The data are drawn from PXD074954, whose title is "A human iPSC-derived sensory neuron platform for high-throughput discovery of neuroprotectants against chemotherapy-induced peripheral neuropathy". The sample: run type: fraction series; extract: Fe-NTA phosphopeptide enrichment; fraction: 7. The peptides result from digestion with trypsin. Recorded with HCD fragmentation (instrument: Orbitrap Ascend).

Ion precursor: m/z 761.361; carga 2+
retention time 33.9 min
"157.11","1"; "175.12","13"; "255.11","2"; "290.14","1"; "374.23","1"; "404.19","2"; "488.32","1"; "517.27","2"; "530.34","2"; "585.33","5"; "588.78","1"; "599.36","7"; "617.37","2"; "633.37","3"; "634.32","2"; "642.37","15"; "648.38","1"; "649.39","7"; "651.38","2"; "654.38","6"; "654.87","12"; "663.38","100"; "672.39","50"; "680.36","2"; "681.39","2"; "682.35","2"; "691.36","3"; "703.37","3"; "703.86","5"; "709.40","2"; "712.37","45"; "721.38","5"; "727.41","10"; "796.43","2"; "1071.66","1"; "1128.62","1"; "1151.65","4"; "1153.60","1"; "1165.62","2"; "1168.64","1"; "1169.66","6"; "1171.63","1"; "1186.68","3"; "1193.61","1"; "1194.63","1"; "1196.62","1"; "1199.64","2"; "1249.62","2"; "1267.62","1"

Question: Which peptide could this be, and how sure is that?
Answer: [TMTpro]-S[Phospho]RS[Phospho]PLLNDR (prob. 0.99)

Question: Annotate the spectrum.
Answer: 712.37 -> precursor-H3PO4++; 175.12 -> y1; 727.41 -> y6; 1249.62 -> b8-H3PO4; 796.43 -> y7-H3PO4; 404.19 -> y3; 517.27 -> y4; 530.34 -> b2-H3PO4; 709.40 -> y6-H2O; 157.11 -> y1-H2O; 290.14 -> y2

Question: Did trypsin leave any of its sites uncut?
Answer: 1 missed: after R2.